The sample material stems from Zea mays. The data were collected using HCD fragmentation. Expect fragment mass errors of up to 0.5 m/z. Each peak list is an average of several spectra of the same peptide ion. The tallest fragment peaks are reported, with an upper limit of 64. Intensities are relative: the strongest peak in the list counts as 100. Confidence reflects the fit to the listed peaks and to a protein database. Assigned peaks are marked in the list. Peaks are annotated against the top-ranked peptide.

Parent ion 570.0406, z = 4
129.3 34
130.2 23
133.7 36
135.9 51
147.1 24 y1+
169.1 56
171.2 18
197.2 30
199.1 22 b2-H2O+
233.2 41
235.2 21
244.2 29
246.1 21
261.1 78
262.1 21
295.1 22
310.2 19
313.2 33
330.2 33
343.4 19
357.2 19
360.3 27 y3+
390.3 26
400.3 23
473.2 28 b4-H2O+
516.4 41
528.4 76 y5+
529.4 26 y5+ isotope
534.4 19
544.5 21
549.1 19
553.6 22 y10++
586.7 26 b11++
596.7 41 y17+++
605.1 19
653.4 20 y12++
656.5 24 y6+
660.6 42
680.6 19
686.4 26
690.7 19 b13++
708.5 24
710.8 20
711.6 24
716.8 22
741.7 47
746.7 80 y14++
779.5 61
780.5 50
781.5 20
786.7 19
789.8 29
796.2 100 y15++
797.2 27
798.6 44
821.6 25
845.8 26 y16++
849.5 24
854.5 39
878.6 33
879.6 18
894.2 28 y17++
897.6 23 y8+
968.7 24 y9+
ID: ESNC(cam)PVVADVTHALQQPAGRK [99%]
PTMs: carbamidomethylation on C4 | Calculated monoisotopic mass: 2276.1332 Da | Matched intensity: 31% | Cleavages seen: 12 of 20 | Order not shown by the fragments: E1-C4, A8-D9, V10-T11, L14-Q15, P17-A18, G19-R20